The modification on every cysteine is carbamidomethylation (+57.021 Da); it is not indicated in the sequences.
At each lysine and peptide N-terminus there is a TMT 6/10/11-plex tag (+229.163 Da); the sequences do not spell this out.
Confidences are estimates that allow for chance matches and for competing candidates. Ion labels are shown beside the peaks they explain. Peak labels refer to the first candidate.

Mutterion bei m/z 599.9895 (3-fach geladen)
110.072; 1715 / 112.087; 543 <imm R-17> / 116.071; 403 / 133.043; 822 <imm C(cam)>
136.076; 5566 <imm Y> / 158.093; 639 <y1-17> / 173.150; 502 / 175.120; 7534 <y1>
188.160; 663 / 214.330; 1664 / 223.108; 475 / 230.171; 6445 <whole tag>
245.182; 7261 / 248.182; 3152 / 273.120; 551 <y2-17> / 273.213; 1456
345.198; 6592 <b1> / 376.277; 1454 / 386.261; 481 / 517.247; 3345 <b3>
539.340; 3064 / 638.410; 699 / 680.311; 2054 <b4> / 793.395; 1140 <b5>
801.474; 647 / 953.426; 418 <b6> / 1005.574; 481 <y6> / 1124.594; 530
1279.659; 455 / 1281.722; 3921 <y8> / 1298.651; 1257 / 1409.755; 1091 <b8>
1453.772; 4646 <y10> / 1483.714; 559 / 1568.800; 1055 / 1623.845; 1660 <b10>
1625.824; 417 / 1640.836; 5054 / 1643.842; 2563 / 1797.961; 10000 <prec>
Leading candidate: N(+0.98)GDYLCVKVDR [firm, 99%]
PTMs: deamidation on N1 | Mass error: -1.7 ppm | Explained intensity: 62% | Bonds covered: 7 of 10 | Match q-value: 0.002 | Measured neutral mass: 1796.947 Da

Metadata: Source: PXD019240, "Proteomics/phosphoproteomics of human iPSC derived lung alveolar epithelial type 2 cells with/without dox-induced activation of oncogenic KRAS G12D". The origin of the sample is Homo sapiens. Human iPSC-derived alveolar epithelial type 2 cells (iAEC2s) engineered with a doxycycline-inducible oncogenic KRAS G12D cassette were used to model the earliest events of lung adenocarcinoma initiation. Dox-exposed and vehicle-exposed cells were compared by TMT-labelled deep proteomics and phosphoproteomics; all eight samples were pooled in one TMT set, so every run holds both conditions. The protease here was trypsin. Instrument | Q Exactive HF-X. These are deconvoluted peaks, so an ion of higher charge, the precursor included, can appear at its 1+ m/z.